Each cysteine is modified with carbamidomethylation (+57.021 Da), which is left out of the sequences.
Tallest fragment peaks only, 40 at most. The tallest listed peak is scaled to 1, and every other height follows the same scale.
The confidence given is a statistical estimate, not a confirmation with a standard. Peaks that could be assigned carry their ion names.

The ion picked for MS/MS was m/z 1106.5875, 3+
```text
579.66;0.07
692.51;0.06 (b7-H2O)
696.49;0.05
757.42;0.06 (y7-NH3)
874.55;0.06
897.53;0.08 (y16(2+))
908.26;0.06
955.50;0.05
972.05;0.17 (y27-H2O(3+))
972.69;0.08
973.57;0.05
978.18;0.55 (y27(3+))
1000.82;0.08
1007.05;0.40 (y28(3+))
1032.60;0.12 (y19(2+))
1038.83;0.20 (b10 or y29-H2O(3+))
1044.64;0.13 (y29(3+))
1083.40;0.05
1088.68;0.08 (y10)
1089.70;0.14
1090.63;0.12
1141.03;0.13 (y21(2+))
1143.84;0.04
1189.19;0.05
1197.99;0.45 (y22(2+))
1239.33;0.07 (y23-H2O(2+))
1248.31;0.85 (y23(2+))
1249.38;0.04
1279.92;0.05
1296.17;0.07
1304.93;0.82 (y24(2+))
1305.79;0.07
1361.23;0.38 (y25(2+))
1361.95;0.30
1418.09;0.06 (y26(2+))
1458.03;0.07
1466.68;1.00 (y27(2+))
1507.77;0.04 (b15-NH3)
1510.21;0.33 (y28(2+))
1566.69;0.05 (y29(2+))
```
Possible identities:
1. SVISPIIITNTDQAASINIYDENAVIKGETK (0.90)
Modifications: none; Theoretical neutral mass: 3316.7402 Da; Share of listed intensity explained: 80%; Backbone bonds with an ion: 12 of 30; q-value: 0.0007; Stretches of unproven order: S1-V2, T11-D12, Q13-A15, S16-D21, E22-K31

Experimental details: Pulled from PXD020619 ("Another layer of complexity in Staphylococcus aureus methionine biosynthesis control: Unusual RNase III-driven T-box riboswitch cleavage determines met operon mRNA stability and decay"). The sample under study is from Staphylococcus aureus subsp. aureus str. Newman. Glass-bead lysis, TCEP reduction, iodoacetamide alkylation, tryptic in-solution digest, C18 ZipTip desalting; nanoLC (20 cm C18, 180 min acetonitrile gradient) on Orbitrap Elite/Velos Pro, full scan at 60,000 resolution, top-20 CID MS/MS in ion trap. Sample details: strain: Newman; material: cells; medium: chemically defined medium without methionine; treatment: methionine addition after methionine deprivation; dose: 10 mM methionine. Proteolysis was carried out with trypsin. Fragments were measured at unit resolution, so match them within 0.5 m/z.